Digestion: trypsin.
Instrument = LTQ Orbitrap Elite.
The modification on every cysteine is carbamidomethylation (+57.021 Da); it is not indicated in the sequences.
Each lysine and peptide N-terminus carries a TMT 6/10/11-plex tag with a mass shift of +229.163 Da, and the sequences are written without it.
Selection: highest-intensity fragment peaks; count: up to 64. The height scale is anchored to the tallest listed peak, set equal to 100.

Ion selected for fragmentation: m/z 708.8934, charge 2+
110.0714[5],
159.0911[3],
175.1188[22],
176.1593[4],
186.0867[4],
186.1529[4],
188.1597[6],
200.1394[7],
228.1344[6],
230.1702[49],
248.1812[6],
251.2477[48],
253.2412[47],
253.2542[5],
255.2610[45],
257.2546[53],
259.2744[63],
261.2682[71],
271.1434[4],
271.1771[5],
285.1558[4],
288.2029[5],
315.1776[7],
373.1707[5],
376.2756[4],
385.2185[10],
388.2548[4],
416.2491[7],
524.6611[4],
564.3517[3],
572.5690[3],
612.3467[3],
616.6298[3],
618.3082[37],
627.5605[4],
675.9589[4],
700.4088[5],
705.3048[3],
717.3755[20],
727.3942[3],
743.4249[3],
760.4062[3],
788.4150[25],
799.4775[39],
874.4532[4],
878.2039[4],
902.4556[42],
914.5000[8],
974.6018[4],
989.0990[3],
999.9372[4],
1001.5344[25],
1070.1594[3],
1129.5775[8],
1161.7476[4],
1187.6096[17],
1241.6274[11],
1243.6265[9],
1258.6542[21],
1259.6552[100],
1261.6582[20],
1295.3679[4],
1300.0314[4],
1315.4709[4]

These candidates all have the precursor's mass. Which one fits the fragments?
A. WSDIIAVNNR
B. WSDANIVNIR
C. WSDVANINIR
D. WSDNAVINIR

Choice C, WSDVANINIR. b and y ion matches: 6 for A, 8 for B, 12 for C and 9 for D.

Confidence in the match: 99%
Explained peaks:
intact tag: 230.1702
b6: 902.4556
y7: 799.4775
b3: 618.3082
b5: 788.4150
y9: 1001.5344
y1: 175.1188
b4: 717.3755
y3-17: 385.2185
y8: 914.5000
b8: 1129.5775
b1: 416.2491
y6: 700.4088
y2-17: 271.1771
internal SDVA: 373.1707
y2: 288.2029
a1: 388.2548
internal VAN: 285.1558
immonium W: 159.0911
y5-17: 612.3467